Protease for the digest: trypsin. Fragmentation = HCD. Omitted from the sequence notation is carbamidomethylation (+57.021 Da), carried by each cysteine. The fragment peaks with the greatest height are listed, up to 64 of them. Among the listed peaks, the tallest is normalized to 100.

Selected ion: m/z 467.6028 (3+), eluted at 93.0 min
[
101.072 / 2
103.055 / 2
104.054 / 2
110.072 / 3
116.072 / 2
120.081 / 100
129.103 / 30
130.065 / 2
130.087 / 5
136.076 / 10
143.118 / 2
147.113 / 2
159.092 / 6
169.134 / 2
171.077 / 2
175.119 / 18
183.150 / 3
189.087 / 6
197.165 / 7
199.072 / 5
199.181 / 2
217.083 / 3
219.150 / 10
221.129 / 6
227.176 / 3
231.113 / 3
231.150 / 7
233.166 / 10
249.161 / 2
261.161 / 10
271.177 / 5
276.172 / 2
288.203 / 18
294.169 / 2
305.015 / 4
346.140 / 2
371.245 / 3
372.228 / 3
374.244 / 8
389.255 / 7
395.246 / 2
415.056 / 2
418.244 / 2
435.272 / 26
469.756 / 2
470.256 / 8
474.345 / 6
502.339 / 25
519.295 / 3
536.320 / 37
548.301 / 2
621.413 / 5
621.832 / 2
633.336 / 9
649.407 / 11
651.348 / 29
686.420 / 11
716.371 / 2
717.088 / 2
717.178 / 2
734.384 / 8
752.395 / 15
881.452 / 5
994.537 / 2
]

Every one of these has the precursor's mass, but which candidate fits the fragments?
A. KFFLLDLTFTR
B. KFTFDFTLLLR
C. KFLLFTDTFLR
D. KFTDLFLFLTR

C.

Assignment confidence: confident
Fragment matches:
immonium F: 120.081
y1: 175.119
TD-CO internal: 189.087
TD-H2O internal: 199.072
LL-CO internal: 199.181
TD internal: 217.083
LL internal: 227.176
FL-CO internal: 233.166
FL internal: 261.161
y2-NH3: 271.177
b2: 276.172
y2: 288.203
b3-H2O: 371.245
b3-NH3: 372.228
FLL internal: 374.244
b3: 389.255
y3-NH3: 418.244
y3: 435.272
a4: 474.345
b4: 502.339
y4-NH3: 519.295
y4: 536.320
b9-H2O(2+): 548.301
a5: 621.413
y5-H2O: 633.336
b5: 649.407
y5: 651.348
y6-H2O: 734.384
y6: 752.395
y7-H2O: 881.452
y8-H2O: 994.537